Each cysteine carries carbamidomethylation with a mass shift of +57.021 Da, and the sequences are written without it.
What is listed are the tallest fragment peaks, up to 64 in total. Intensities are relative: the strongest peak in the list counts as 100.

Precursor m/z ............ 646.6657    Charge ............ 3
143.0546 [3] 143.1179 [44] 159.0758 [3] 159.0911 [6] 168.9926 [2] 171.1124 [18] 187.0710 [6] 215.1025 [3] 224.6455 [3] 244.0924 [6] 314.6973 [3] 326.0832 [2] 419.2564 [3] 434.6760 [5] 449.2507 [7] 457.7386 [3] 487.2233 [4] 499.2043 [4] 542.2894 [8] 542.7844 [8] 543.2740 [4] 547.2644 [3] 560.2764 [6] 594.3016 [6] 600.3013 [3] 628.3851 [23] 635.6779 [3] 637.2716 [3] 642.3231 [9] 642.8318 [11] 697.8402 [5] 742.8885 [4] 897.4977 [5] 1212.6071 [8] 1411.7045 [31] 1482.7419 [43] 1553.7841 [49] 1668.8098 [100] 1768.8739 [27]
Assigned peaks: 1668.8098 y15, 1553.7841 y14, 143.1179 a2, 1482.7419 y13, 1411.7045 y12, 628.3851 y5, 171.1124 b2, 642.3231 y11 2+, 1212.6071 y10, 542.2894 y9 2+, 449.2507 y8 2+, 187.0710 internal DA, 159.0911 W immonium, 697.8402 y12-NH3 2+, 897.4977 y8, 159.0758 internal DA-CO, 215.1025 internal VD, 314.6973 y5 2+
Putative peptide: GLVDAAQAEWPGDSRPLR
Certainty: 99%
Also possible: n/a
PTMs: none; Monoisotopic mass: 1936.9755 Da; Precursor mass error: -0.1 ppm; Protein's organism: Caenorhabditis elegans; Measured neutral mass: 1936.975 Da; Order taken from the database: G1-L2, P11-D13, S14-R18

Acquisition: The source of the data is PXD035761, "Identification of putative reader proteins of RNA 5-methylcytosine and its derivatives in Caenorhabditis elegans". The material is from Caenorhabditis elegans. Sample details: material: whole worm lysate, RNA bait pulldown; time: gravid adult; medium: NGM plates with E. coli HB101. Enzymatic digestion was performed using trypsin. MS used: Q Exactive. Peaks come from MaxQuant's processed lists, in which most multiply charged fragments are given as 1+.